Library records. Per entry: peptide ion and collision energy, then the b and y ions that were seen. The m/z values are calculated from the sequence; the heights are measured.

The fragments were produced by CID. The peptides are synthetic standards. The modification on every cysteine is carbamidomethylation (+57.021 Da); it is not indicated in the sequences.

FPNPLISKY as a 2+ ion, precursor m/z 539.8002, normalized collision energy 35
182.081 33 y1
245.128 24 b2
310.176 16 y2
312.192 3 y5++
359.171 21 b3
360.718 8 y6++
397.208 40 y3
417.740 32 y7++
449.263 49 b8++
456.224 5 b4
466.266 100 y8++
510.292 28 y4
569.308 18 b5
623.376 12 y5
682.392 44 b6
720.429 69 y6
769.424 21 b7
834.472 43 y7
897.519 62 b8
931.525 10 y8

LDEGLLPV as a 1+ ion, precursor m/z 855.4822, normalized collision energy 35
328.223 2 y3
415.182 1 b4
528.266 9 b5
627.371 5 y6
641.350 100 b6
738.403 16 b7
742.398 2 y7

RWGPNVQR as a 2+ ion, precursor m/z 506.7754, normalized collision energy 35
175.119 71 y1
303.178 10 y2
343.188 19 b2
355.690 14 b6++
400.209 14 b3
402.246 10 y3
419.720 10 b7++
428.725 5 y7++
497.262 48 b4
611.305 43 b5
613.342 14 y5
670.363 67 y6
710.373 57 b6
838.432 100 b7
856.442 100 y7

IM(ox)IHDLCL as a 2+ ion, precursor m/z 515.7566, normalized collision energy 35
261.127 4 b2
292.133 28 y2
370.194 5 b6++
374.211 2 b3
405.217 17 y3
450.209 100 b7++
459.215 4 y7++
626.297 8 b5
657.302 3 y5
739.381 38 b6
770.387 13 y6
899.411 28 b7
917.422 4 y7